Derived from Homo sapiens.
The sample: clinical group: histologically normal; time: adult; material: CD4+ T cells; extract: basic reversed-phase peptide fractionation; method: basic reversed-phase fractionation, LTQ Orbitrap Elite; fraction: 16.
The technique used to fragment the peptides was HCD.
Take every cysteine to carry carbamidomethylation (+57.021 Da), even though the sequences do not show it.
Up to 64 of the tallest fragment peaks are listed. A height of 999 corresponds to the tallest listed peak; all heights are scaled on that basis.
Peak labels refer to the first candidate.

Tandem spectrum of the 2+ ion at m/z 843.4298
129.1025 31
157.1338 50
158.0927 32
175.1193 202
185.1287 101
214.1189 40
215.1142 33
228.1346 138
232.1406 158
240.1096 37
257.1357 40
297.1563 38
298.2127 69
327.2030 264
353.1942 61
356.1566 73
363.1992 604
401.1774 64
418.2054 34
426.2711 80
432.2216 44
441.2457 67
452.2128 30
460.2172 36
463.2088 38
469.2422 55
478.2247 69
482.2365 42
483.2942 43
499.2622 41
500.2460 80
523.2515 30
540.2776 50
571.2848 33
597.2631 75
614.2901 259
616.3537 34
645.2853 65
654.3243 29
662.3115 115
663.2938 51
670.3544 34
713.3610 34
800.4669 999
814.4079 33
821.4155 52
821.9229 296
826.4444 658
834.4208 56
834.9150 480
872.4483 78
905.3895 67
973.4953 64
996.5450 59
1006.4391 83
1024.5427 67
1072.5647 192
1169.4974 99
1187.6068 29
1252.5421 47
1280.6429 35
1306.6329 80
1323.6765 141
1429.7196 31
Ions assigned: 175.1193: y1 +R, 363.1992: y3 +ST, 478.2247: y4 +D, 662.3115: y6 +PS, 872.4483: y8 +PI, 973.4953: y9 +T, 1072.5647: y10 +V, 1429.7196: y13 +IED, 257.1357: b2 +(+43.01)-GR, 499.2622: b4 +IE, 614.2901: b5 +D, 713.3610: b6 +V, 814.4079: b7 +T, 1024.5427: b9 +PI, 158.0927: y1-NH3, 460.2172: y4-H2O, 645.2853: y6-NH3, 240.1096: b2-NH3, 353.1942: b3-NH3, 482.2365: b4-NH3, 597.2631: b5-NH3, 1306.6329: b12-NH3, 996.5450: a9, 834.4208: precursor-H2O^2+, 834.9150: precursor-NH3^2+
ID: (+43.01)-GRIEDVTPIPSDSTR (0.99)
Precursor mass error: +4.2 ppm
Matched intensity: 40%
Bonds covered: 9 of 14
Organism: Homo sapiens
Order not fixed by the main ion series: G1-R2, I3-E4, P8-I9, P10-S11, S13-T14